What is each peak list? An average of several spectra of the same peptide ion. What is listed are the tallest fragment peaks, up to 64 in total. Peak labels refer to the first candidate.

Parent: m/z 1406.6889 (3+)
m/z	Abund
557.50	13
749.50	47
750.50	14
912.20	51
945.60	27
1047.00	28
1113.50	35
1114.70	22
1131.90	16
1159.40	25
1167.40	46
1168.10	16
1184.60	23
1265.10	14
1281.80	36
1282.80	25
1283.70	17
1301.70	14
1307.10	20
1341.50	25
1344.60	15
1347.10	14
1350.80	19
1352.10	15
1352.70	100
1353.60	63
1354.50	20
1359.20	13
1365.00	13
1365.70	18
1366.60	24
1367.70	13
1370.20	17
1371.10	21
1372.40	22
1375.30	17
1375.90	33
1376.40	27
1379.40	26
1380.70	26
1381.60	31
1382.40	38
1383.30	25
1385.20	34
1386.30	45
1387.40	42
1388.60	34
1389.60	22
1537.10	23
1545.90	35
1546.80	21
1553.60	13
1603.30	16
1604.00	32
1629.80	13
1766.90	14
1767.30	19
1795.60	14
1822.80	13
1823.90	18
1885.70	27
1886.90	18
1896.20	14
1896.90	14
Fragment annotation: 557.50 y11²⁺, 749.50 y7, 750.50 y7 iso1, 912.20 y20²⁺, 945.60 y9, 1047.00 y23²⁺, 1113.50 y11, 1114.70 y11 iso1, 1131.90 y25²⁺ or b23-H2O²⁺, 1167.40 y26²⁺, 1184.60 y12, 1281.80 y13, 1282.80 y13 iso1, 1307.10 y41³⁺, 1352.10 y29²⁺, 1352.70 y14, 1353.60 y14 iso1, 1375.90 b29²⁺, 1545.90 y32²⁺, 1553.60 b33²⁺, 1603.30 y33²⁺, 1767.30 y36²⁺, 1795.60 y37²⁺, 1822.80 y20, 1823.90 y20 iso1, 1885.70 b18, 1896.20 y40²⁺
Rank 1: VSIQGGSGPMVDEEEVRDAAVGPDLGAGGDAPAPAPVPAPAHTR
Certainty: high
Molecular formula: C179H285N53O63S | Monoisotopic mass: 4217.0447 Da | Intensity explained: 49% | Bonds covered: 17 of 43 | Residues whose order the peaks leave open: V1-I3, G5-S7, P9-V11, V16-D18, A19-V21, G22-D24, L25-G29, P34-A35, P36-V37, P38-R44

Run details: Organism(s): Rattus norvegicus. Fragmentation by CID. MS2 resolution: low (0.5 m/z tolerance).